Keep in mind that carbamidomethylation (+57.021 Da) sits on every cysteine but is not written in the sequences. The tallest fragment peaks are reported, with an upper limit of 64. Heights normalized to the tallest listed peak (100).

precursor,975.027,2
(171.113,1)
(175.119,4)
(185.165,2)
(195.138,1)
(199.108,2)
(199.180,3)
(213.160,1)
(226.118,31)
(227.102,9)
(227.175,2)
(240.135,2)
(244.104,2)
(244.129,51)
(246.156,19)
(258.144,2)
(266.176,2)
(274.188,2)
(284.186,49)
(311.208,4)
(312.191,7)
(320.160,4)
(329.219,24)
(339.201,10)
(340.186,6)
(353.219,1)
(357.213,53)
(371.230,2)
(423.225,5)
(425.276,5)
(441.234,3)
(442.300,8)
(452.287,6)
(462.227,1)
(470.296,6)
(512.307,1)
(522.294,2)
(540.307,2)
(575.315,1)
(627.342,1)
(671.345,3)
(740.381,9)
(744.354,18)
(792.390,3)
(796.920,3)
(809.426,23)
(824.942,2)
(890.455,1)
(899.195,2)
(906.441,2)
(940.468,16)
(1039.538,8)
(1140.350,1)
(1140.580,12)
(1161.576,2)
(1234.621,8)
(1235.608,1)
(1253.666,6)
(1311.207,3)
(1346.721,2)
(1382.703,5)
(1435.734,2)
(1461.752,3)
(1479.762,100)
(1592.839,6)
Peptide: GSVIIPELTVMPHITDAR
Confidence in the match: 0.99
Elemental formula: C86H145N23O26S; Calculated mass: 1948.0452 Da; Source protein: ABC transporter, ATP-binding protein (MXAN_3208, Q1D7G4); Taxon: Myxococcus xanthus
Fragment ions: y1 = 175.119 | y2 = 246.156 | y4 = 462.227 | y5 = 575.315 | y7 = 809.426 | y8 = 940.468 | y9 = 1039.538 | y10 = 1140.580 | y11 = 1253.666 | y11^2+ = 627.342 | y12 = 1382.703 | y13 = 1479.762 | y13^2+ = 740.381 | y14 = 1592.839 | y14^2+ = 796.920 | b3 = 244.129 | b4 = 357.213 | b5 = 470.296 | y13-18 = 1461.752 | b3-18 = 226.118 | b4-18 = 339.201 | b5-18 = 452.287 | a4 = 329.219 | a5 = 442.300 | VI-28 internal = 185.165 | PE-28 internal = 199.108 | II-28 internal = 199.180 | VI internal = 213.160 | PE internal = 227.102 | II internal = 227.175 | IPE internal = 340.186 | PELT internal = 441.234 | PELTVM internal = 671.345

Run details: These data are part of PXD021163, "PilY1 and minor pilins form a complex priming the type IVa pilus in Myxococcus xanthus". Origin (species): Myxococcus xanthus DK 1622. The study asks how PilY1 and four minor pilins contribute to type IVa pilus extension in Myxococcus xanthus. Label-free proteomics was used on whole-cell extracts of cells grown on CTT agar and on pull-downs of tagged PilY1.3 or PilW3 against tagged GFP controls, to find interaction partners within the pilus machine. Protease: trypsin. The instrument in this experiment was Q Exactive.